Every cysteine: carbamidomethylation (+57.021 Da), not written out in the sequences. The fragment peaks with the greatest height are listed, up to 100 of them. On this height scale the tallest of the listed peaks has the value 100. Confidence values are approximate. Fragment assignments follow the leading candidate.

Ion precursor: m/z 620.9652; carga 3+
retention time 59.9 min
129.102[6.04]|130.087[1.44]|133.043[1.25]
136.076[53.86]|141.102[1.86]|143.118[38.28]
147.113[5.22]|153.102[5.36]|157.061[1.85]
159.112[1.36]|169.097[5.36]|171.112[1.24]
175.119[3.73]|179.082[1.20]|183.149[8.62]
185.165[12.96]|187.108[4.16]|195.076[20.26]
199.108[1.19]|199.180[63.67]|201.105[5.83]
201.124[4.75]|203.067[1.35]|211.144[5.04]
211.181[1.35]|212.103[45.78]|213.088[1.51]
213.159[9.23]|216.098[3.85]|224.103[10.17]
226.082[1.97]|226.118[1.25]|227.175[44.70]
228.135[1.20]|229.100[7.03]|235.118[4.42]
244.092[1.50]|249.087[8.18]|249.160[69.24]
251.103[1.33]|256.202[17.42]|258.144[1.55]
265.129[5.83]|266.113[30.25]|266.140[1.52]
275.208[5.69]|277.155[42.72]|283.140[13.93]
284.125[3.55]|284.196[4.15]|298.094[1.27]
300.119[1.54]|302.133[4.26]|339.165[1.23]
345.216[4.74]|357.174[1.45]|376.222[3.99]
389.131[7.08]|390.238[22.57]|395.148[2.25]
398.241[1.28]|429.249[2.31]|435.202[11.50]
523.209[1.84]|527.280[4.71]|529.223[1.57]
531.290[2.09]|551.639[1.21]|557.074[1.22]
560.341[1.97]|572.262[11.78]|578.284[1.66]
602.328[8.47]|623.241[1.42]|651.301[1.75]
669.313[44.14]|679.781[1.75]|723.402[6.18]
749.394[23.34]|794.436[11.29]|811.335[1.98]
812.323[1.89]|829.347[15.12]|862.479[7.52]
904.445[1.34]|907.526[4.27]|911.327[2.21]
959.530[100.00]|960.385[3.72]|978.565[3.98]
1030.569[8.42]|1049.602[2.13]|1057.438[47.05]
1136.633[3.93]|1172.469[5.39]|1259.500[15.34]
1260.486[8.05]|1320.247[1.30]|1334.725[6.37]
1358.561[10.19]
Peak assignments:
* 147.113 = y1 +K
* 435.202 = y3 +CQ
* 572.262 = y4 +H
* 669.313 = y5 +P
* 829.347 = y6 +C
* 960.385 = y7 +M
* 1057.438 = y8 +P
* 529.223 = y8²⁺
* 1172.469 = y9 +D
* 1259.500 = y10 +S
* 1358.561 = y11 +V
* 679.781 = y11²⁺
* 227.175 = b2 +IL
* 390.238 = b3 +Y
* 129.102 = y1-H2O
* 130.087 = y1-NH3
* 258.144 = y2-NH3
* 812.323 = y6-NH3
* 199.180 = a2
* 284.125 = internal VSD-H2O
* 300.119 = internal SDP
* 302.133 = internal VSD
* 376.222 = internal YIV
* 389.131 = internal PMC
* 395.148 = internal CPH
* 523.209 = internal PHCQ
* 623.241 = internal PMCPH
* 133.043 = imm C(cam)
* 136.076 = imm Y
Candidates:
1. ILYIVSDPMCPHCQK (confidence 0.99)
Precursor mass error: +0.3 ppm | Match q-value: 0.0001 | Precursor neutral mass: 1859.874 Da | Residues whose order the peaks leave open: C13-Q14

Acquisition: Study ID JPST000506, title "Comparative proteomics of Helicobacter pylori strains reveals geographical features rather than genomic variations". Digestion enzyme: trypsin.